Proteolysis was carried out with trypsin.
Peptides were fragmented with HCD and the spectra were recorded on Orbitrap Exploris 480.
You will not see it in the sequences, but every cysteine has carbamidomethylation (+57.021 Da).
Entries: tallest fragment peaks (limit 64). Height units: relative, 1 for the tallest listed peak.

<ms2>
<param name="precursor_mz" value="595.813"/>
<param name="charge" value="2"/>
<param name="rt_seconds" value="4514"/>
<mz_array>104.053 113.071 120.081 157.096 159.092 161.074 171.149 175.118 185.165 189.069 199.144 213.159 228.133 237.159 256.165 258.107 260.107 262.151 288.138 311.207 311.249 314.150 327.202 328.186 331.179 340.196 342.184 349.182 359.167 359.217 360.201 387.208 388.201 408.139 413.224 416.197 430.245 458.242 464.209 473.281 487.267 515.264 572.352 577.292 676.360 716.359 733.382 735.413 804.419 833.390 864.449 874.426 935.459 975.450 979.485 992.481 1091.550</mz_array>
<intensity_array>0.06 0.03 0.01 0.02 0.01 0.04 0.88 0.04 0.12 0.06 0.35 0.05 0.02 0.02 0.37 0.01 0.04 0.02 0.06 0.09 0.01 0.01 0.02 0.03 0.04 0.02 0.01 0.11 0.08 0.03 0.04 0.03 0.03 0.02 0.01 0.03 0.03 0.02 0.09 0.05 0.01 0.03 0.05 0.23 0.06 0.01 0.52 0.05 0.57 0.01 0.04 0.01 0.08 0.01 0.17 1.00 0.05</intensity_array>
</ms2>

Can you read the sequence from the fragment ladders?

The precursor sits at m/z 595.813 with charge 2+, so the neutral mass is 1189.611 Da.

The y series goes from the C-terminus, and its starting value is water plus a proton (19.018):
y1 175.118: +156.100 = R
y2 262.151: +87.033 = S
y3 349.182: +87.031 = S
y4 464.209: +115.027 = D
y5 577.292: +113.083 = L/I
y6 676.360: +99.068 = V
y7 733.382: +57.022 = G
y8 804.419: +71.037 = A
y9 935.459: +131.040 = M
y10 992.481: +57.022 = G
y11 1091.550: +99.069 = V
How far from the last y ion to MH+? 99.07 = V

b ladder, read from the N-terminal end, beginning with a proton (1.007):
b2 199.144: +198.137 = tentatively V + V
b3 256.165: +57.021 = G
b4 387.208: +131.043 = M
b5 458.242: +71.034 = A
b6 515.264: +57.022 = G

VVGMAGVLDSSR is the matched peptide, and its calculated mass is 1189.613 Da. The ladders do not distinguish L from I.

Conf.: 99%
Matched peaks: imm(M) = 104.053 | int. VG = 157.096 | int. GM-CO = 161.074 | a2 = 171.149 | y1 = 175.118 | int. GM = 189.069 | b2 = 199.144 | int. AGV = 228.133 | b3 = 256.165 | int. GMA = 260.107 | y2 = 262.151 | int. VGM = 288.138 | y3 = 349.182 | b4 = 387.208 | a5 = 430.245 | b5 = 458.242 | y4 = 464.209 | a6 = 487.267 | b6 = 515.264 | y5 = 577.292 | y6 = 676.360 | y7-NH3 = 716.359 | y7 = 733.382 | y8 = 804.419 | y9 = 935.459 | y10-NH3 = 975.450 | y10 = 992.481 | y11 = 1091.550
Another precursor seems to contribute: VLDEYVIGQR, 2+, precursor 596.33. Ions: b2 = 213.159 | b3 = 328.186 | y3 = 360.201 | y4 = 473.281 | y5 = 572.352 | y6 = 735.413 | y8 = 979.485